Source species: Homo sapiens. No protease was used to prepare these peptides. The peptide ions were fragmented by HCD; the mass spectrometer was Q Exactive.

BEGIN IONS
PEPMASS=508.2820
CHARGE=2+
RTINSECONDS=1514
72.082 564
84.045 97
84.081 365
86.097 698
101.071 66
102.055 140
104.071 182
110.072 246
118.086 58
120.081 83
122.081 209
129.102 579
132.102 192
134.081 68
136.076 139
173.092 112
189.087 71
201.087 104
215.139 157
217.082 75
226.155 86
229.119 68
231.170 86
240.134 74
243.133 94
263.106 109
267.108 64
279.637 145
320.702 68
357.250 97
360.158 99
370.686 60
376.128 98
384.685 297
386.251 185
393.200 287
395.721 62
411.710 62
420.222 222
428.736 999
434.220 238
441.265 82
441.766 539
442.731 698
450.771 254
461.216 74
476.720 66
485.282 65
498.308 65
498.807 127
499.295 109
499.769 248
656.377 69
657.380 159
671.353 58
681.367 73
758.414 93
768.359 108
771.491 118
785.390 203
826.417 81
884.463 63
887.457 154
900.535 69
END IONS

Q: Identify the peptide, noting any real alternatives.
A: KEREQNVL, near certain

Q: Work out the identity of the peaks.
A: 132.10: y1 +L; 231.17: y2 +V; 758.41: y6; 887.46: y7 +E; 671.35: b5; 785.39: b6 +N; 393.20: b6^2; 884.46: b7 +V; 442.73: b7^2; 240.13: b2-H2O; 768.36: b6-NH3; 384.69: b6-NH3^2; 434.22: b7-NH3^2; 386.25: a3; 499.77: precursor-NH3^2; 72.08: immonium V; 84.05: immonium E-H2O; 84.08: immonium K-NH3; 86.10: immonium L/I; 101.07: immonium Q; 102.06: immonium E

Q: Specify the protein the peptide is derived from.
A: Lymphoid-specific helicase (HELLS, Q9NRZ9), residues 430 to 437.

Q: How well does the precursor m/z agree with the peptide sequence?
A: The computed m/z is 508.2802; the error is therefore +3.6 ppm.

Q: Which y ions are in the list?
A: y1, y2, y6 and y7.

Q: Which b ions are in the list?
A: b5, b6 and b7.